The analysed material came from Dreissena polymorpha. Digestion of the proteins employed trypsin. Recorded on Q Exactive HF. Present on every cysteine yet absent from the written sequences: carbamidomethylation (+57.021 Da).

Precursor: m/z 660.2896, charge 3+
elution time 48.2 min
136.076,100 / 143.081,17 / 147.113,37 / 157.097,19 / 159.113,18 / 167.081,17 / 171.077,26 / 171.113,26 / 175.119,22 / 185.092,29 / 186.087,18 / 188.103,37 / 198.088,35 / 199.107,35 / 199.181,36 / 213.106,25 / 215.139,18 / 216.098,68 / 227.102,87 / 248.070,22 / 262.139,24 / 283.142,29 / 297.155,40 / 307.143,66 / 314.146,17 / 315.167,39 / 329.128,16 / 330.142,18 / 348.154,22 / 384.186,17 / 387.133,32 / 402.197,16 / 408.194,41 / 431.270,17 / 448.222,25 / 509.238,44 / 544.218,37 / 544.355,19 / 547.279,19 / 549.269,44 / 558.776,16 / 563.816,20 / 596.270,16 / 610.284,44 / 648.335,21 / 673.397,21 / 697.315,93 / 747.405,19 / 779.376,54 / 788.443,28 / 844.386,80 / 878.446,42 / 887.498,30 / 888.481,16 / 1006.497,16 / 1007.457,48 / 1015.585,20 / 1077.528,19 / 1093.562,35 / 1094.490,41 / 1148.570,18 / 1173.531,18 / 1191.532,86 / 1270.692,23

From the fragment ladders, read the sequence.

Precursor record: m/z 660.2896 | charge 3+ | neutral mass 1977.847 Da.

y fragments, read from the C-terminus, starting with one water and one proton (19.018):
y1 147.113: +128.095 = K
y2 307.143: +160.030 = C(+57.02)
y3 408.194: +101.051 = T
y4 509.238: +101.044 = T
y5 610.284: +101.046 = T
y6 697.315: +87.031 = S
y7 844.386: +147.071 = F
y8 1007.457: +163.071 = Y
y9 1094.490: +87.033 = S
y10 1191.532: +97.042 = P
Subtracting the last y ion from MH+: 787.32 = an unassigned stretch

b series | from N-terminus | start H+ (1.007):
b2 216.098: +215.091 = possibly N + T, or Q + S (order not shown)
b3 315.167: +99.069 = V
b4 402.197: +87.030 = S

Joining the ladders at b 402.197 and y 1191.532: 386.13 = an unassigned stretch

Putting the steps together: (215.091 Da)VS(386.13 Da)PSYFSTTTCK. This is not a full sequence.

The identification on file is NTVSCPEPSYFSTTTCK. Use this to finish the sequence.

NT accounts for the 215.091 gap (calc. 215.091).
C(cam)PE accounts for the 386.13 gap (calc. 386.126).
Peptide mass: 1977.845 Da (calculated).

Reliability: 0.99
Explained peaks: 136.076 -> Imm-Y, 697.315 -> y6, 227.102 -> internal-PE, 1191.532 -> y10, 844.386 -> y7, 216.098 -> b2, 307.143 -> y2, 1007.457 -> y8, 610.284 -> y5, 509.238 -> y4, 408.194 -> y3, 1094.490 -> y9, 297.155 -> b3-H2O, 315.167 -> b3, 544.218 -> b5-H2O, 188.103 -> a2, 147.113 -> y1, 198.088 -> b2-H2O, 199.107 -> internal-PE-CO, 387.133 -> internal-CPE, 185.092 -> internal-PS, 348.154 -> internal-PSY, 248.070 -> internal-SC, 157.097 -> internal-PS-CO, 330.142 -> internal-PSY-H2O, 1173.531 -> y10-H2O, 384.186 -> b4-H2O, 167.081 -> internal-PS-H2O, 402.197 -> b4, 596.270 -> y10++
Another precursor seems to contribute: ANQQVMVTWDK (2+), giving 186.087 -> b2, 262.139 -> y2, 314.146 -> b3, 448.222 -> y3, 549.269 -> y4, 648.335 -> y5, 779.376 -> y6, 878.446 -> y7, 1006.497 -> y8